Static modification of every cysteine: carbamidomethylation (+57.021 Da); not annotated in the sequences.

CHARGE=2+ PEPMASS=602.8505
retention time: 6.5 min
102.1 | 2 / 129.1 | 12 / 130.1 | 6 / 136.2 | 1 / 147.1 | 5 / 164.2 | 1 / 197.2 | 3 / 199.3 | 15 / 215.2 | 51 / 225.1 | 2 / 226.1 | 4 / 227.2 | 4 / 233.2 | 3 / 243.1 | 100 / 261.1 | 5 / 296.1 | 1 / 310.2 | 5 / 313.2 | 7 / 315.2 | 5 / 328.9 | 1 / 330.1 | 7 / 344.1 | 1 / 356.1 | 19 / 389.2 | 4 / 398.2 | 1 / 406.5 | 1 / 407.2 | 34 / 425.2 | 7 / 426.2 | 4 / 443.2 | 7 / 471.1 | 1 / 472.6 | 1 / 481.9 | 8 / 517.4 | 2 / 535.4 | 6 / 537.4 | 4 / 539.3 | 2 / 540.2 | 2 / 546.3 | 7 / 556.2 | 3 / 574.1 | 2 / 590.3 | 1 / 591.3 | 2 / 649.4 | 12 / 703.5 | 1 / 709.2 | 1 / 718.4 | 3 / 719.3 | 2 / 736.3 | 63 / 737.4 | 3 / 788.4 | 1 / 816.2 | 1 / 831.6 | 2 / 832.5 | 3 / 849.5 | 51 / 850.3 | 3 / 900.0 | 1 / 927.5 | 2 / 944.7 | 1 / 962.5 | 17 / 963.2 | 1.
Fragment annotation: y1 = 147.1, y2 = 310.2, y3 = 407.2, y4 = 535.4, y5 = 649.4, y6 = 736.3, y7 = 849.5, y7^2+ = 425.2, y8 = 962.5, y8^2+ = 481.9, y9^2+ = 546.3, b2 = 243.1, b3 = 356.1, b5 = 556.2, y1-18 = 129.1, y3-18 = 389.2, y6-18 = 718.4, y7-17 = 832.5, b2-17 = 226.1, a2 = 215.2, y6 iso1 = 737.4, y7 iso1 = 850.3
Rank 1: LEIISNKPYK (99%)
Molecular formula: C56H93N13O16 | Precursor error: +0.1 ppm | Cleavages seen: 9 of 9 | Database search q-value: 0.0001 | Order taken from the database: none

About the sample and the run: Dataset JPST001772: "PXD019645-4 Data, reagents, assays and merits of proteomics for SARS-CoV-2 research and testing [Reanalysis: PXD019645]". The peptides come from proteins digested with trypsin. The instrument in this experiment was Orbitrap Fusion Lumos. Fragment tolerance: 0.5 m/z.